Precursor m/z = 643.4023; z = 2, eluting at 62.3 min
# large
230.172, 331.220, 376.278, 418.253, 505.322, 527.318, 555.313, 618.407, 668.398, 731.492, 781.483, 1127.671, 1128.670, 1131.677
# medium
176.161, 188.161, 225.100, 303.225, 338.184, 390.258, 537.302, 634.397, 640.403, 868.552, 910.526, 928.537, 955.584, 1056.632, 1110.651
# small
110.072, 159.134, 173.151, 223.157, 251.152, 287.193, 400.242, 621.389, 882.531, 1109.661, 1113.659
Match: [+229.1629]-TSHILEK[+229.1629] (prob. 0.99)
PTMs: a TMT 6/10/11-plex tag on the N-terminus and a TMT 6/10/11-plex tag on K7 | Molecular formula: C52[13C]8H102N12[15N]2O16 | Backbone bonds with an ion: 6 of 6 | Protein match: Large ribosomal subunit protein bL35 (rpmI, B8FZK1) | Protein positions: 29-35 | Observed mass: 1284.790 Da | Specificity: one end was not made by the enzyme | Residues the ladder does not order: none
Peak labels:
* 555.31 = b3
* 230.17 = tag ion
* 618.41 = y3
* 668.40 = b4
* 731.49 = y4
* 376.28 = y1
* 527.32 = a3
* 505.32 = y2
* 418.25 = b2
* 781.48 = b5
* 331.22 = b1
* 910.53 = b6
* 955.58 = y6
* 868.55 = y5
* 640.40 = a4
* 303.23 = a1
* 225.10 = int. SH
* 634.40 = p-H2O^2
* 537.30 = b3-H2O
* 390.26 = a2
* 338.18 = int. SHI
* 110.07 = imm(H)
* 400.24 = b2-H2O
* 223.16 = int. HI-CO
* 882.53 = a6
* 251.15 = int. HI

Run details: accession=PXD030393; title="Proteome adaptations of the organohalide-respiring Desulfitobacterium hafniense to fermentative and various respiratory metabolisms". The sample was taken from Desulfitobacterium hafniense DCB-2. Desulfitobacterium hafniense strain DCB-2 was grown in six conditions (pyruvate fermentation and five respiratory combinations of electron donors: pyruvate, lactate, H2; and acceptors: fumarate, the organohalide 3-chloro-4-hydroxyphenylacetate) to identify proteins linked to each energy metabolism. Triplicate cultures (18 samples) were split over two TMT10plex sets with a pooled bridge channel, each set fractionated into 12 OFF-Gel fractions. Sample conditions: strain: DCB-2; material: cells; extract: OFF-Gel peptide fraction; fraction: 09. Enzyme used for proteolysis: trypsin. Spectra were acquired by HCD fragmentation; the instrument was Orbitrap Fusion Lumos.